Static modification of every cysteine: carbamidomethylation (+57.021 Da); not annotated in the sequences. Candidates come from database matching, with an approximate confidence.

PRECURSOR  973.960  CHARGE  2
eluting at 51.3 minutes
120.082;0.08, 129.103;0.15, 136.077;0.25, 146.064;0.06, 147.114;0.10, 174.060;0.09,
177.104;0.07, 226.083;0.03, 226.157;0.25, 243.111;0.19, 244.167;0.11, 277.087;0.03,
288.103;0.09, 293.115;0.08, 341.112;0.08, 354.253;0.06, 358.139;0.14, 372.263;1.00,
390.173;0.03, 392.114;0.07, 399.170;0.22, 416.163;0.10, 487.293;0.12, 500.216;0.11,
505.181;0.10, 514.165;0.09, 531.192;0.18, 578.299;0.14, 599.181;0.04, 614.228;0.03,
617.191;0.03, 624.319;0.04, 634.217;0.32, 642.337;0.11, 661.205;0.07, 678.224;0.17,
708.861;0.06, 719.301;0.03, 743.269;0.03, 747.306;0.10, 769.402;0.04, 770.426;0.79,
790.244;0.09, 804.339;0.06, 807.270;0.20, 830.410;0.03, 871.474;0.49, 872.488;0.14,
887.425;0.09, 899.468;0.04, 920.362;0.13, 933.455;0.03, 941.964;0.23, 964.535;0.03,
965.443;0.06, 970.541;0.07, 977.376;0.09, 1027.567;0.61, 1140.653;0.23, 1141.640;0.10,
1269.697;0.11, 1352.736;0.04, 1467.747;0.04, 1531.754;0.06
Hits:
1. (ac)-MNQDM(ox)EIGVTPWDPKK	99%
Theoretical neutral mass: 1945.8914 Da | Explained intensity: 77% | Neutral mass: 1945.905 Da
Annotation: y1-H2O 129.10; a1 146.06; y1 147.11; b1 174.06; int(PK) 226.16; int(NQ) 243.11; int(M(ox)E) 277.09; b2 288.10; y3-H2O 354.25; int(NQD) 358.14; y3 372.26; int(M(ox)EI) 390.17; int(DM(ox)E) 392.11; int(PWD) 399.17; b3 416.16; y4 487.29; int(TPWD) 500.22; b4-NH3 514.17; b4 531.19; b5-CH4SO 614.23; int(PWDPK) 624.32; b5-NH3 661.21; b5 678.22; y12^2 708.86; b6-CH4SO 743.27; y6 770.43; b6-NH3 790.24; b6 807.27; y14^2 830.41; y7 871.47; y15^2 887.43; b7 920.36; parent-CH4SO^2 941.96; parent-NH3^2 965.44; y8 970.54; b8 977.38; y9 1027.57; y10 1140.65; y11 1269.70; y12-CH4SO 1352.74; y13 1531.75

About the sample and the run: The sample under study is from Homo sapiens. The data were collected using HCD fragmentation.